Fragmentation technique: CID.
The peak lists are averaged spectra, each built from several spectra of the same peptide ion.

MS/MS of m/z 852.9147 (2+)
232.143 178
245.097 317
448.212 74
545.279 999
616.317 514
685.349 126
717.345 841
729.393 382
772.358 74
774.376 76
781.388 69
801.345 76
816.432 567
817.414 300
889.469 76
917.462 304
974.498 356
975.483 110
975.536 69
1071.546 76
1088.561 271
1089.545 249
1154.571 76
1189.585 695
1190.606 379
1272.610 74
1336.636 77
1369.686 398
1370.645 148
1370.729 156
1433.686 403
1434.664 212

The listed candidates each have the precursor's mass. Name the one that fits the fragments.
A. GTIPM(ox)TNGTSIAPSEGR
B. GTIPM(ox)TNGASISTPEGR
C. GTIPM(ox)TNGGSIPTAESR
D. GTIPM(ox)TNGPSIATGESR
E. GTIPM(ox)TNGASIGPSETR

Final answer: A, GTIPM(ox)TNGTSIAPSEGR.

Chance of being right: 99%
Assignments:
- y2, 232.14
- y4, 448.21
- y5, 545.28
- y6, 616.32
- y7, 729.39
- y8, 816.43
- y9, 917.46
- y10, 974.50
- y11, 1088.56
- y12, 1189.59
- y13, 1336.64
- y14, 1433.69
- y14++, 717.35
- b11, 1089.55
- y14-CH4SO, 1369.69
- y14-CH4SO++, 685.35
- b11-H2O, 1071.55
- int. PM(ox), 245.10
- y12 isotope, 1190.61